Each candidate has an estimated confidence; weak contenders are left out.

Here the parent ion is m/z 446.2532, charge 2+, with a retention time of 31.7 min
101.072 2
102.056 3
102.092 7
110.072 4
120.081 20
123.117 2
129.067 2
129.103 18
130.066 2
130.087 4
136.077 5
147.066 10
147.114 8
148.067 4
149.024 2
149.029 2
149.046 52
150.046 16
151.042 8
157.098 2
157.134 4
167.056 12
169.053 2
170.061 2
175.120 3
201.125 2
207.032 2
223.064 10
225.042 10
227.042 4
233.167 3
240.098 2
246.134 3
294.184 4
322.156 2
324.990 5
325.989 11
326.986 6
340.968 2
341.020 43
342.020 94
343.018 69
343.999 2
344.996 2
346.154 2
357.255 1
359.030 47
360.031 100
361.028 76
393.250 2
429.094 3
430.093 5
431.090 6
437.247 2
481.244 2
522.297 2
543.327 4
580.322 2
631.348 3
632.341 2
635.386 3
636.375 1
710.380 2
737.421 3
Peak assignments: {"147.114": "y1 +K", "294.184": "y2 +F", "393.250": "y3 +V", "522.297": "y4 +E", "635.386": "y5 +L", "129.103": "y1-H2O", "130.087": "y1-NH3", "240.098": "b2-NH3", "481.244": "b4-H2O", "101.072": "a1", "437.247": "p-H2O(2+)", "102.056": "imm. E", "120.081": "imm. F"}
Shortlist: {"QQLEVFK": 0.90}
Modifications: none
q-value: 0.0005
Protein's organism: Saccharomyces cerevisiae
Measured neutral mass: 890.492 Da
Order not shown by the fragments: none

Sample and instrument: Source species: Saccharomyces cerevisiae. The sample: material: mitochondria; genotype: fmp40 deletion; method: Orbitrap Exploris 480, DDA positive mode. Protein digestion was performed with trypsin. How were the ions fragmented? By HCD.